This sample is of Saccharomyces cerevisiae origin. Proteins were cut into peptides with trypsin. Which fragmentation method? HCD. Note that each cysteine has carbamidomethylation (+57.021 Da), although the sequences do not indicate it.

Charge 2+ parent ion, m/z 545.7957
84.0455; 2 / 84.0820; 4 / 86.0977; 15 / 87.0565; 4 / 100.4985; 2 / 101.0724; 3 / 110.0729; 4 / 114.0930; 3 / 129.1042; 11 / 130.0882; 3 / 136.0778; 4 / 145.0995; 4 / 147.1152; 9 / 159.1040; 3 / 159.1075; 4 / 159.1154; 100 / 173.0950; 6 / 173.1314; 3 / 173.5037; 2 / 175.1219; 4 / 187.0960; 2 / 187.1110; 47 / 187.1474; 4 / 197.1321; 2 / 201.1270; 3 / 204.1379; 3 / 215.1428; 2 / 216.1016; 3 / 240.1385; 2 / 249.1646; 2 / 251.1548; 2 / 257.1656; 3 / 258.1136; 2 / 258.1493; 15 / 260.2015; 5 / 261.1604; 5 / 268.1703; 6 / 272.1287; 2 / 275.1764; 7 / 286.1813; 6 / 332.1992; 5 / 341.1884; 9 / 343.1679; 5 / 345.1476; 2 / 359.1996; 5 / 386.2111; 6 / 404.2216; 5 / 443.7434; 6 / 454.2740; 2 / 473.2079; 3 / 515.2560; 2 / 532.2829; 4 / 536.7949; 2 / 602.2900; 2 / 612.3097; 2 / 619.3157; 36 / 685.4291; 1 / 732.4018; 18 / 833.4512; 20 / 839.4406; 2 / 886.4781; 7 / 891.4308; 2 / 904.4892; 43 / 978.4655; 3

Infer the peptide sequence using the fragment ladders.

Neutral precursor mass: 1089.577 Da, from m/z 545.7957 at charge 2+.

y ladder, read from the C-terminal end, beginning with water plus a proton (19.018):
y1 147.1152: +128.0974 = K
y2 275.1764: +128.0612 = Q
y3 404.2216: +129.0452 = E
y4 532.2829: +128.0613 = Q
y5 619.3157: +87.0328 = S
y6 732.4018: +113.0861 = L/I
y7 833.4512: +101.0494 = T
y8 904.4892: +71.0380 = A
Subtracting the last y ion from MH+: 186.09 = a gap consistent with W, or S + V

b fragments, read from the N-terminus, starting with one proton (1.007):
b2 187.1110: +186.1037 = a gap consistent with S + V
b3 258.1493: +71.0383 = A
b4 359.1996: +101.0503 = T

That gives [186.1037 Da]ATLSQEQK; these steps do not settle the rest. L stands for leucine or isoleucine, which have the same mass.

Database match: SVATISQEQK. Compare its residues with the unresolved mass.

SV accounts for the 186.1037 gap (calc. 186.100).
The whole peptide comes to 1089.567 Da, against 1089.577 measured.

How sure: 99%
Identified fragments:
mz,ion
84.0455,immonium E-H2O
84.0820,immonium K-NH3
86.0977,immonium L/I
101.0724,immonium Q
129.1042,y1-H2O+
130.0882,y1-NH3+
145.0995,internal-AT-CO
147.1152,y1+
159.1154,a2+
173.0950,internal-AT
173.1314,internal-IS-CO
187.1110,b2+
187.1474,internal-TI-CO
197.1321,internal-TI-H2O
201.1270,internal-IS
215.1428,internal-TI
216.1016,internal-SQ
240.1385,b3-H2O+
257.1656,y2-H2O+
258.1136,internal-QE
258.1493,b3+
268.1703,internal-ATI-H2O
275.1764,y2+
286.1813,internal-ATI
341.1884,b4-H2O+
345.1476,internal-SQE
359.1996,b4+
386.2111,y3-H2O+
404.2216,y3+
443.7434,y8-H2O++
454.2740,b5-H2O+
473.2079,internal-SQEQ
515.2560,y4-NH3+
532.2829,y4+
536.7949,prec-H2O++
602.2900,y5-NH3+
619.3157,y5+
732.4018,y6+
833.4512,y7+
886.4781,y8-H2O+
904.4892,y8+